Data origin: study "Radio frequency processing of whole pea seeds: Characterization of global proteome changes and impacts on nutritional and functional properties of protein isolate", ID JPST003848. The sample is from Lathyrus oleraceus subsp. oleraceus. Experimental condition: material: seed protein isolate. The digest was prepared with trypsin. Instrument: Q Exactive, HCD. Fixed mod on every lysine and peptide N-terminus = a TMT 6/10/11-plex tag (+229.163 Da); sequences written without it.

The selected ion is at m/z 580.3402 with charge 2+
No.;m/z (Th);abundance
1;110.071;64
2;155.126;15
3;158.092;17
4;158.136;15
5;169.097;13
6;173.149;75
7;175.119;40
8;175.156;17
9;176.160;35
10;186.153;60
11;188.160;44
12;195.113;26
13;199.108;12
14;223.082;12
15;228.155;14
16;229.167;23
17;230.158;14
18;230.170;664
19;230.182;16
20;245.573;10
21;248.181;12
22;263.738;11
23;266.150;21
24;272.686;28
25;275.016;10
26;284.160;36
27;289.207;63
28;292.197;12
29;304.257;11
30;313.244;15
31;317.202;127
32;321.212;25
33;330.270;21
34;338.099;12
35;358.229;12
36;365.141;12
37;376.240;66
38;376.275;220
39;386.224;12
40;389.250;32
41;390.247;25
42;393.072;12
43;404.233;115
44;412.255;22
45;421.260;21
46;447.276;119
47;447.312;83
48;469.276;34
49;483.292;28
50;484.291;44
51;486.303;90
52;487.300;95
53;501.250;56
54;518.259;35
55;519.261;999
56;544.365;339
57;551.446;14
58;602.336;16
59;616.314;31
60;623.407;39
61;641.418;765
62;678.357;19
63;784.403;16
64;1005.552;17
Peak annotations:
  376.275 y1
  447.312 y2
  544.365 y3
  641.418 y4
  321.212 y4 2+
  317.202 b1
  404.233 b2
  519.261 b3
  616.314 b4
  784.403 b6
  623.407 y4-H2O
  386.224 b2-H2O
  501.250 b3-H2O
  289.207 a1
  376.240 a2
  169.097 int PA
  195.113 int PP
  266.150 int PPA
  230.170 cleaved tag
Rank 1: SSDPPAK
Confidence in the match: 99%
Runners-up: none
Modified residues: only the fixed ones | Chemical formula: C45[13C]8H88N10[15N]2O16 | Theoretical neutral mass: 1158.6650 Da | Matched intensity: 74% | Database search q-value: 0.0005 | Precursor neutral mass: 1158.666 Da | Residues whose order the peaks leave open: none